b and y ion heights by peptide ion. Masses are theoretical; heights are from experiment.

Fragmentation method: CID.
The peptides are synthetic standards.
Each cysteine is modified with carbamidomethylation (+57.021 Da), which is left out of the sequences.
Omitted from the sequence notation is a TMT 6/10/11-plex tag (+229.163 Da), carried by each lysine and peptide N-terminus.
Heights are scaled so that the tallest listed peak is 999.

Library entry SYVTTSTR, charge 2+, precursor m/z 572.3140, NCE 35
175.119 / 230 <y1> | 276.167 / 70 <y2> | 283.151 / 10 <y5++> | 317.202 / 350 <b1> | 363.199 / 100 <y3> | 414.217 / 20 <y7++> | 464.246 / 190 <y4> | 480.266 / 639 <b2> | 565.294 / 370 <y5> | 579.334 / 529 <b3> |
664.362 / 519 <y6> | 680.382 / 819 <b4> | 781.429 / 999 <b5> | 827.426 / 729 <y7> | 868.461 / 450 <b6> | 969.509 / 340 <b7>

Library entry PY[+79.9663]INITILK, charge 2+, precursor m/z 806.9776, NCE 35
376.276 / 759 <y1> | 489.360 / 759 <y2> | 570.253 / 150 <b2> | 602.444 / 320 <y3> | 643.870 / 30 <y8++> | 683.337 / 270 <b3> | 703.492 / 699 <y4> | 797.380 / 999 <b4> | 816.576 / 190 <y5> | 910.464 / 450 <b5> |
930.619 / 400 <y6> | 1011.511 / 50 <b6> | 1043.703 / 160 <y7> | 1124.595 / 110 <b7> | 1237.679 / 539 <b8> | 1286.732 / 90 <y8>

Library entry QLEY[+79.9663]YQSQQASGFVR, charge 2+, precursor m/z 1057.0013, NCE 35
358.229 / 500 <b1> | 421.256 / 70 <y3> | 446.735 / 20 <y8++> | 471.313 / 490 <b2> | 478.277 / 220 <y4> | 490.251 / 20 <y9++> | 565.309 / 380 <y5> | 600.355 / 909 <b3> | 636.346 / 410 <y6> | 757.327 / 60 <y12++> |
764.405 / 539 <y7> | 843.385 / 490 <b4> | 878.391 / 50 <y14++> | 892.464 / 410 <y8> | 979.496 / 999 <y9> | 1006.448 / 460 <b5> | 1107.554 / 420 <y10> | 1134.507 / 769 <b6> | 1221.539 / 90 <b7> | 1270.617 / 559 <y11> |
1349.598 / 320 <b8> | 1477.656 / 440 <b9> | 1513.647 / 649 <y12> | 1548.693 / 320 <b10> | 1635.725 / 40 <b11> | 1642.690 / 240 <y13> | 1692.747 / 50 <b12> | 1755.774 / 549 <y14> | 1839.815 / 110 <b13> | 1938.884 / 380 <b14>

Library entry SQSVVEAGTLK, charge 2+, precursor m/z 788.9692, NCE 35
317.202 / 150 <b1> | 359.737 / 20 <y5++> | 376.276 / 30 <y1> | 489.360 / 20 <y2> | 532.293 / 30 <b3> | 631.361 / 50 <b4> | 647.429 / 40 <y4> | 718.466 / 60 <y5> | 730.430 / 40 <b5> | 847.509 / 50 <y6> |
859.472 / 999 <b6> | 930.509 / 569 <b7> | 946.577 / 939 <y7> | 987.531 / 210 <b8> | 1045.646 / 280 <y8> | 1088.578 / 260 <b9> | 1132.677 / 360 <y9> | 1201.663 / 170 <b10> | 1260.736 / 160 <y10>

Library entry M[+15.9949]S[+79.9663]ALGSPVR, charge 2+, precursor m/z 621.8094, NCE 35
175.119 / 30 <y1> | 274.187 / 20 <y2> | 371.240 / 549 <y3> | 377.206 / 140 <b1> | 433.710 / 20 <y8++> | 458.272 / 390 <y4> | 515.294 / 669 <y5> | 544.204 / 220 <b2> | 615.241 / 10 <b3> | 628.378 / 240 <y6> |
699.415 / 999 <y7> | 728.325 / 380 <b4> | 785.347 / 260 <b5> | 866.413 / 90 <y8> | 872.379 / 60 <b6> | 969.431 / 20 <b7> | 1068.500 / 130 <b8>

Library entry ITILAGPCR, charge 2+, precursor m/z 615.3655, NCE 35
175.119 / 20 <y1> | 343.254 / 420 <b1> | 432.202 / 60 <y3> | 444.302 / 300 <b2> | 489.224 / 320 <y4> | 557.386 / 410 <b3> | 560.261 / 380 <y5> | 670.470 / 539 <b4> | 673.345 / 380 <y6> | 741.507 / 589 <b5> |
786.429 / 240 <y7> | 798.529 / 490 <b6> | 887.477 / 999 <y8> | 1055.612 / 110 <b8>

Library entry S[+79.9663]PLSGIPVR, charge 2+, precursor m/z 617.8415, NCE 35
175.119 / 20 <y1> | 271.176 / 10 <y5++> | 371.240 / 170 <y3> | 397.169 / 430 <b1> | 484.324 / 30 <y4> | 541.346 / 150 <y5> | 607.305 / 50 <b3> | 628.378 / 90 <y6> | 741.462 / 10 <y7> | 751.359 / 20 <b5> |
838.515 / 999 <y8> | 864.443 / 210 <b6> | 961.496 / 50 <b7> | 1060.564 / 50 <b8>